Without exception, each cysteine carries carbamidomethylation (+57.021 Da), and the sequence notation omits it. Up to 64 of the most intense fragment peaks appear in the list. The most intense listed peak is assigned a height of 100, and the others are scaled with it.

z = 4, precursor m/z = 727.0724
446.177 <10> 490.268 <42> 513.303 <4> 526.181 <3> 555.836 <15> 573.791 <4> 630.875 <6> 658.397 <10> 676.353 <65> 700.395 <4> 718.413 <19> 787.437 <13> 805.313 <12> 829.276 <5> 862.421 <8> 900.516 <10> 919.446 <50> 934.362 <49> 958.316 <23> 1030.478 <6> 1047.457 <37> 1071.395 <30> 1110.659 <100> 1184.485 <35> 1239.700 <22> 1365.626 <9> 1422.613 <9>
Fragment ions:
m/z 490.268: y4
m/z 676.353: y5
m/z 862.421: y6
m/z 919.446: y7
m/z 805.313: b6
m/z 958.316: b7
m/z 1071.395: b8
m/z 1184.485: b9
m/z 1030.478: y8-NH3
m/z 446.177: b3-H2O
First choice: HYYPDEELITSDEELQGWWSEVR with an aluminium ion in place of three protons (+23.958 Da) (unlocalised) (confidence 40%); or something else (confidence 60%)

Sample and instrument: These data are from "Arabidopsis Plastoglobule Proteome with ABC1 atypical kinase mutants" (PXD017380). Organism(s): Arabidopsis thaliana. Protease: trypsin. Tandem mass spectra were obtained on Q Exactive.